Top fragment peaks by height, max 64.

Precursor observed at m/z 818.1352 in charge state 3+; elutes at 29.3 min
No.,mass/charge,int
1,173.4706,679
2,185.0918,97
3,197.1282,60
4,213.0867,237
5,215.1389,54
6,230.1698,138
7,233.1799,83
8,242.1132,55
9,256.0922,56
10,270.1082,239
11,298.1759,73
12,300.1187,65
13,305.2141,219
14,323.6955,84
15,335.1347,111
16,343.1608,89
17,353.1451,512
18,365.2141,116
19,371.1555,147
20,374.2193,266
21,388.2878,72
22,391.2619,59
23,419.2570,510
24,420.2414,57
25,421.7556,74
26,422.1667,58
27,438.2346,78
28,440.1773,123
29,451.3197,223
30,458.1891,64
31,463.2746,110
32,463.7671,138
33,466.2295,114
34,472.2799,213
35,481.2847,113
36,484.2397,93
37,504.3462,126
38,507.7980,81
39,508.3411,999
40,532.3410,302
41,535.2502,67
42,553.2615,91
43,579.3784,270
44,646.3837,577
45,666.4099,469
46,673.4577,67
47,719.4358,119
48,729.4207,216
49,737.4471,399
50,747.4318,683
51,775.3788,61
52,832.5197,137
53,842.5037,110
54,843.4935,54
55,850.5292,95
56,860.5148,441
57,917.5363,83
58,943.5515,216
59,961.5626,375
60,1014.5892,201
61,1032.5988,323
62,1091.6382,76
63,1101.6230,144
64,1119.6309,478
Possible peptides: {"(+304.21)-NINTLTASPDGTLIASAGK(+304.21)": 0.99}
Modifications: an iTRAQ 8-plex tag on the N-terminus and an iTRAQ 8-plex tag on K19
Explained intensity: 69%
Bond coverage: 14 of 18
Protein match: Small ribosomal subunit protein RACK1 (ASC1, P38011)
Residues: 198-216
Organism: Saccharomyces cerevisiae
Observed mass: 2451.384 Da
Termini: one end was not made by the enzyme
Order taken from the database: P9-L13
Marked peaks:
  185.0918 int(SP)
  197.1282 int(TL-H2O)
  213.0867 int(PD)
  215.1389 int(TL)
  270.1082 int(PDG)
  300.1187 int(SPD)
  305.2141 tag ion
  371.1555 int(ASPD)
  391.2619 a1+
  419.2570 b1+
  451.3197 y1+
  484.2397 int(PDGTL)
  504.3462 a2+
  508.3411 y2+
  532.3410 b2+
  579.3784 y3+
  646.3837 b3+
  666.4099 y4+
  719.4358 y5-H2O+
  729.4207 b4-H2O+
  737.4471 y5+
  747.4318 b4+
  832.5197 y6-H2O+
  842.5037 b5-H2O+
  843.4935 b5-NH3+
  850.5292 y6+
  860.5148 b5+
  943.5515 b6-H2O+
  961.5626 b6+
  1014.5892 b7-H2O+
  1032.5988 b7+
  1091.6382 a8+
  1101.6230 b8-H2O+
  1119.6309 b8+

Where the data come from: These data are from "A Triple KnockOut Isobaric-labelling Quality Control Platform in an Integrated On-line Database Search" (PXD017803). The sample originates from Saccharomyces cerevisiae. Enzyme: trypsin. Peptide fragmentation: HCD.